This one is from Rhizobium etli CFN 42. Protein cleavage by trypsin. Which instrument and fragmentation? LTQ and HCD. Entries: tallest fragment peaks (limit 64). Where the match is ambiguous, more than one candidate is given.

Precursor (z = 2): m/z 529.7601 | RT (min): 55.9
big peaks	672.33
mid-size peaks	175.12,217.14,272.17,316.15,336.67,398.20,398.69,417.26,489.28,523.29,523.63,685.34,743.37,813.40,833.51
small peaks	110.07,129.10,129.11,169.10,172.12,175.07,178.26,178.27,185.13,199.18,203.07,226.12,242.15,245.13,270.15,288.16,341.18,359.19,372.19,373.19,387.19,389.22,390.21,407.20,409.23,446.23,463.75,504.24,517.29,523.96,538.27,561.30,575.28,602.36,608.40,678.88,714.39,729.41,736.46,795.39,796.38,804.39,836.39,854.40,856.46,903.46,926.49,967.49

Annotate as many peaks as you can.
175.07 -> a2, 175.12 -> y1, 203.07 -> b2, 288.16 -> a3, 316.15 -> b3, 336.67 -> y6^2+, 359.19 -> a4, 372.19 -> y7^2+, 387.19 -> b4, 389.22 -> y3, 504.24 -> y4, 575.28 -> y5, 672.33 -> y6, 743.37 -> y7, 856.46 -> y8

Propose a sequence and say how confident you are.
SDLAPADVDR (secure)

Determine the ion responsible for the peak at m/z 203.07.
m/z 203.07 represents b2, namely the first 2 residues (SD), charge 1+.

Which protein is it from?
Probable chalcone synthase protein (RHE_PD00024, Q8KKV3), residues 262 to 271.

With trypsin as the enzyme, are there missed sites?
None were missed.

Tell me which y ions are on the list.
y1, y3, y4, y5, y6, y7 and y8.